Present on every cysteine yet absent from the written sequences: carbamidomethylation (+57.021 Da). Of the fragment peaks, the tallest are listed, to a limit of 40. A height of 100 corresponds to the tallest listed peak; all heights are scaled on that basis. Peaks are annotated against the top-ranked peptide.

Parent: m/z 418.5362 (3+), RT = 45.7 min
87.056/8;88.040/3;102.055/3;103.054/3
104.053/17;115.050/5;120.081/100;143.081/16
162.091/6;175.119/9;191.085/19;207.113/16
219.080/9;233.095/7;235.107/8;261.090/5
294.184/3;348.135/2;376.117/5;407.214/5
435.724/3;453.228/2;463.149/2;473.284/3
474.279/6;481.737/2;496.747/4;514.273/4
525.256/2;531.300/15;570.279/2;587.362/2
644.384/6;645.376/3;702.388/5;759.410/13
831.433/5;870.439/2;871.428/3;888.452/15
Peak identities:
87.056 imm(N)
88.040 imm(D)
102.055 imm(E)
104.053 imm(M)
120.081 imm(F)
175.119 y(1)
191.085 internal SM-CO
207.113 a(2)
219.080 internal SM
233.095 internal ME-CO
235.107 b(2)
261.090 internal ME
348.135 b(3)-H2O
376.117 internal MED
435.724 y(6)-H2O 2+
463.149 internal SMED
514.273 y(3)-NH3
531.300 y(3)
644.384 y(4)
759.410 y(5)
870.439 y(6)-H2O
871.428 y(6)-NH3
888.452 y(6)
ID: FSMEDLNK(gg)R - 99%
Calculated mass: 1252.5870 Da; Protein: Cyclin-dependent kinase 18 (Cdk18, Q04899); Residues: 65-73; Organism: Mus musculus; Order not fixed by the main ion series: F1-S2, N7-K8

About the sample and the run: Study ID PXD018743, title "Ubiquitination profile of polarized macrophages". The sample comes from Mus musculus. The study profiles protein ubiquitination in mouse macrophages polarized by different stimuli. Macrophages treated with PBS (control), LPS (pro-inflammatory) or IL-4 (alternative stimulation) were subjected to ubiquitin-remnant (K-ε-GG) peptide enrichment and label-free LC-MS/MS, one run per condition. Experimental condition: material: macrophages; treatment: interleukin-4; extract: K-ε-GG ubiquitin remnant peptide enrichment. Proteolysis was carried out with trypsin. The instrument in this experiment was Q Exactive; ions were fragmented by HCD.